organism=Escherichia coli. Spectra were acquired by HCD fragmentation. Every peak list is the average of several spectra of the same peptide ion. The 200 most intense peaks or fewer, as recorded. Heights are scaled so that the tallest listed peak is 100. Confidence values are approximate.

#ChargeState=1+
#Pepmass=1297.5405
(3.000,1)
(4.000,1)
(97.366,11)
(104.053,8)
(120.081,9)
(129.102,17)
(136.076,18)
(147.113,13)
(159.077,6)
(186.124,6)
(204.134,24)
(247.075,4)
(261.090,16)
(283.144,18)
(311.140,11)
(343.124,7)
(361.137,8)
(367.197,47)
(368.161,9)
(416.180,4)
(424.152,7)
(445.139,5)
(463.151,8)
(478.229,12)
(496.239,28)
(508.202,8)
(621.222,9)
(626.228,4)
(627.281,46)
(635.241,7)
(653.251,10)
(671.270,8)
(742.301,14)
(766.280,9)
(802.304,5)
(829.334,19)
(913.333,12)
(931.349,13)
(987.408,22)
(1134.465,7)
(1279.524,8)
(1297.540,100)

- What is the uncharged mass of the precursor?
  1296.533 Da = 1 × (m/z − 1.00728).

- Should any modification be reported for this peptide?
  No modification to report.

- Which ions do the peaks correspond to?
  104.053 (imm. M); 120.081 (imm. F); 129.102 (y1-H2O); 136.076 (imm. Y); 147.113 (y1); 159.077 (int GT); 186.124 (y2-H2O); 204.134 (y2); 247.075 (int DM); 261.090 (int ME); 283.144 (a2); 311.140 (b2); 361.137 (int GTSD); 367.197 (y3); 368.161 (b3); 424.152 (int MEY); 463.151 (int SDME); 478.229 (y4-H2O); 496.239 (y4); 627.281 (y5); 653.251 (b6-H2O); 671.270 (b6); 742.301 (y6); 802.304 (b7); 829.334 (y7); 913.333 (b8-H2O); 931.349 (b8); 987.408 (y9); 1134.465 (y10); 1279.524 (prec-H2O); 1297.540 (prec)

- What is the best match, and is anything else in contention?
  YFGTSDMEYGK [99%]

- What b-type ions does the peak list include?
  b2, b3, b6, b7 and b8.

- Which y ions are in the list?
  y1, y2, y3, y4, y5, y6, y7, y9 and y10.

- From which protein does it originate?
  Phosphopentomutase (deoB, P0A6K6), residues 394 to 404.